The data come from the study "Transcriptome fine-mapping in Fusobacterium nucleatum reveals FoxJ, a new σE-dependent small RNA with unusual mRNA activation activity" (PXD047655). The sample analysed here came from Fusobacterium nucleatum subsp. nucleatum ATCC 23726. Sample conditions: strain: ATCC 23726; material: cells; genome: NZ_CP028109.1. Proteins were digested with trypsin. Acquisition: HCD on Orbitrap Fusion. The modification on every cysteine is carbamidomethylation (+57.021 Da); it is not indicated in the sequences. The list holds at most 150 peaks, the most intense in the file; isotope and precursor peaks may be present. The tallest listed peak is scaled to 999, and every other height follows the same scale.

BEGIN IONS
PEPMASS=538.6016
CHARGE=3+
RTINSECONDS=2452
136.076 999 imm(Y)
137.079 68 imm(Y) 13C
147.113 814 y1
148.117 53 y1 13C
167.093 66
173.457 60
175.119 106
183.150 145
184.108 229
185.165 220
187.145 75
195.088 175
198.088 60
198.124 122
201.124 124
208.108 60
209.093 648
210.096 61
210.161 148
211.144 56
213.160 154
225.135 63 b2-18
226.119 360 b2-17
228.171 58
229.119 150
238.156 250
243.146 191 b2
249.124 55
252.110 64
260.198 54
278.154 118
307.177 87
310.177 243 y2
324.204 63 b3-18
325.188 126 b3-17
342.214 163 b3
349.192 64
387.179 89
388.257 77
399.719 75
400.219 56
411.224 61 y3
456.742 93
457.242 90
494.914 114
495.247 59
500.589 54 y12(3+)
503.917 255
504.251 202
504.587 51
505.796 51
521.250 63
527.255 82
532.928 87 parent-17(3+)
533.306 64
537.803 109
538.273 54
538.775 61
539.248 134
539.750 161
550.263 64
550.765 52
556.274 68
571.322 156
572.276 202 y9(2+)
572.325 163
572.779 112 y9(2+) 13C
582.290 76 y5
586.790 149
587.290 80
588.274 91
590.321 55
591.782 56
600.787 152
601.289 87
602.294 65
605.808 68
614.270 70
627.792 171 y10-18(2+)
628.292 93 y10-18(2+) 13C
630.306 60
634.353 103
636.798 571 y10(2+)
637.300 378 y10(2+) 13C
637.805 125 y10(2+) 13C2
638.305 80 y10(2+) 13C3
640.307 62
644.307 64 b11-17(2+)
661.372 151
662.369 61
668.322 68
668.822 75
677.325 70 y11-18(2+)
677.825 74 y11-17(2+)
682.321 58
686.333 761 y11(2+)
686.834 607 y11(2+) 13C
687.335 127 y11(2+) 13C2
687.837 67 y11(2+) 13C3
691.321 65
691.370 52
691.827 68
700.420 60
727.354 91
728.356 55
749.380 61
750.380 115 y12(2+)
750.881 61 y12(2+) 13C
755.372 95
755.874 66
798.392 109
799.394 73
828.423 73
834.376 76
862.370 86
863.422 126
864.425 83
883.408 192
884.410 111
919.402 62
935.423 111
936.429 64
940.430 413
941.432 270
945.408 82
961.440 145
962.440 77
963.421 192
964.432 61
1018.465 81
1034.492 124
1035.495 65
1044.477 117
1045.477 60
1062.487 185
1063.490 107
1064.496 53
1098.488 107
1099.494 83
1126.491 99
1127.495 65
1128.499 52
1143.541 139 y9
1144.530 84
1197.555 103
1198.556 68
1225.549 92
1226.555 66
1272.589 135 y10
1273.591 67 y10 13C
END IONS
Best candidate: NKVEFEREGNTYK, almost certain, 99%
Chemical formula: C70H108N20O24
Matched intensity: 38%
Bond coverage: 8 of 12
Order taken from the database: F5-E8, G9-N10